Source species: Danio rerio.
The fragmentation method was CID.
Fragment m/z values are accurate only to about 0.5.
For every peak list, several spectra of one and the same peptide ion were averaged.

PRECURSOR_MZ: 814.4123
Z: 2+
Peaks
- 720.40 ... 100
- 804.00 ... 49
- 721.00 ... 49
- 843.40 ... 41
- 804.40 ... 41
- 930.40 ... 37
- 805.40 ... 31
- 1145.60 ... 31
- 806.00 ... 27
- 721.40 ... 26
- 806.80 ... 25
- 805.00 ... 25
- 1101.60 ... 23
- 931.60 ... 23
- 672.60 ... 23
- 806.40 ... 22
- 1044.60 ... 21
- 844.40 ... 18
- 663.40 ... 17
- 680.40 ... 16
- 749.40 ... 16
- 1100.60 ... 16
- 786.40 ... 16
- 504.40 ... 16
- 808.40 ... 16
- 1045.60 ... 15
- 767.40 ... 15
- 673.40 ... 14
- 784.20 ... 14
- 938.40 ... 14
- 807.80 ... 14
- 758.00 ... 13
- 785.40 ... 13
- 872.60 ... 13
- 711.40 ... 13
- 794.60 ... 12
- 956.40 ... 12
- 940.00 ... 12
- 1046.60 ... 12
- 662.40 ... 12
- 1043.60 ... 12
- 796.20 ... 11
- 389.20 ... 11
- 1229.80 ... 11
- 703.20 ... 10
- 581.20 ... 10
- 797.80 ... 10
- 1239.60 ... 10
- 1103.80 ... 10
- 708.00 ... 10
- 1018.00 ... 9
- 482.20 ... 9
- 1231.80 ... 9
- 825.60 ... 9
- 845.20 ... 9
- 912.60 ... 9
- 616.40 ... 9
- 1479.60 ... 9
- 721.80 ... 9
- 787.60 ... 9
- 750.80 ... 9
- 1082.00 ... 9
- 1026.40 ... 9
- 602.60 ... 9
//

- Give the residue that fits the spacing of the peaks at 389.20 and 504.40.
  The observed gap, 115.20, agrees with the residue mass of aspartate (D), 115.03.

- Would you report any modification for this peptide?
  No, nothing to report.

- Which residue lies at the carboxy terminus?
  Lysine [K].

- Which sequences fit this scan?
  TSPIEGLSGNPADIEK (firm)

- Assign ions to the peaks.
  * 389.20 = y3
* 504.40 = y4
* 680.40 = b7-H2O
* 720.40 = y14 2+
* 767.40 = b8-H2O
* 786.40 = y7
* 787.60 = y7 iso1
* 843.40 = y8
* 844.40 = y8 iso1
* 930.40 = y9
* 931.60 = y9 iso1
* 938.40 = b10-H2O
* 956.40 = b10
* 1043.60 = y10
* 1100.60 = y11
* 1229.80 = y12
* 1239.60 = b13

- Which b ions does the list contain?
  b10 and b13.